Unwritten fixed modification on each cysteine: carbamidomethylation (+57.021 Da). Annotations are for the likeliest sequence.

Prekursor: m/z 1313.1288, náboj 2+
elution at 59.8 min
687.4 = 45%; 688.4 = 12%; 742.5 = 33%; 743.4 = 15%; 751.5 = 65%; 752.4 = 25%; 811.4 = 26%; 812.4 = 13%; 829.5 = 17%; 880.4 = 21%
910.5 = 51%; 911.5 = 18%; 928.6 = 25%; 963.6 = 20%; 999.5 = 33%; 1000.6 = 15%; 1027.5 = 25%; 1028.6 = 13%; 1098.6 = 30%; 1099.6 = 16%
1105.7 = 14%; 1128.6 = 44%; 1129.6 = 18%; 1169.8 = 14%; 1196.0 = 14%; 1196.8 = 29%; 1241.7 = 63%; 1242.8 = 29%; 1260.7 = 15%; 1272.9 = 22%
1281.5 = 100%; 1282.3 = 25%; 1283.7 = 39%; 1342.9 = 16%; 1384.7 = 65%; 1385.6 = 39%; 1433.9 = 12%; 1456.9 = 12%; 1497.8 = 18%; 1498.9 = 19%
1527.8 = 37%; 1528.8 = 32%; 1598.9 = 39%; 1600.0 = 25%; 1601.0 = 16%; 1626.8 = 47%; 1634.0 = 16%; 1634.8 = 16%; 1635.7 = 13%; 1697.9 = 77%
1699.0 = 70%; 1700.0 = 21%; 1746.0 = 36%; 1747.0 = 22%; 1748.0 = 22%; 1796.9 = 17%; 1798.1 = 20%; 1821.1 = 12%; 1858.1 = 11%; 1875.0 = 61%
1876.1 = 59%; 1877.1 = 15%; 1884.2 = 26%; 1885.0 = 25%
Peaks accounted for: y(7) at 751.5 | y(8) +E at 880.4 | y(9) +F at 1027.5 | y(10) +A at 1098.6 | y(12) +NA at 1283.7 | y(13) +T at 1384.7 | y(14) +I at 1497.8 | y(15) +E at 1626.8 | y(16) +A at 1697.9 | y(17) +V at 1796.9 | b(6) at 742.5 | b(7) +S at 829.5 | b(8) +V at 928.6 | b(9) +A at 999.5 | b(10) +E at 1128.6 | b(11) +I at 1241.7 | b(12) +T at 1342.9 | b(13) +N at 1456.9 | b(14) +A at 1527.8 | b(15) +A at 1598.9 | b(16) +F at 1746.0 | b(17) +E at 1875.0 | b(8)-H2O at 910.5 | b(17)-NH3 at 1858.1 | b(6) M+1 at 743.4 | y(7) M+1 at 752.4 | b(9) M+1 at 1000.6 | y(9) M+1 at 1028.6 | y(10) M+1 at 1099.6 | b(10) M+1 at 1129.6 | b(11) M+1 at 1242.8 | y(13) M+1 at 1385.6 | y(14) M+1 at 1498.9 | b(14) M+1 at 1528.8 | b(15) M+1 at 1600.0 | y(16) M+1 at 1699.0 | b(16) M+1 at 1747.0 | y(17) M+1 at 1798.1 | b(17) M+1 at 1876.1
Leading candidate: AYHEQLSVAEITNAAFEPASMM(ox)AK
Confidence: 0.50
Competing matches: AYHEQLSVAEITNAAFEPASM(ox)MAK [0.50]
Positional isomers that this scan does not fully resolve.
Observed mass: 2624.243 Da

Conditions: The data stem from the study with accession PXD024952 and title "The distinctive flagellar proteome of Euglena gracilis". Species of origin: Euglena gracilis. Experimental condition: strain: Z1; medium: Hutner's medium; material: flagellar fraction. Protease used: trypsin. Instrument: LTQ Orbitrap Velos; fragmentation: CID. Fragment tolerance: 0.5 m/z.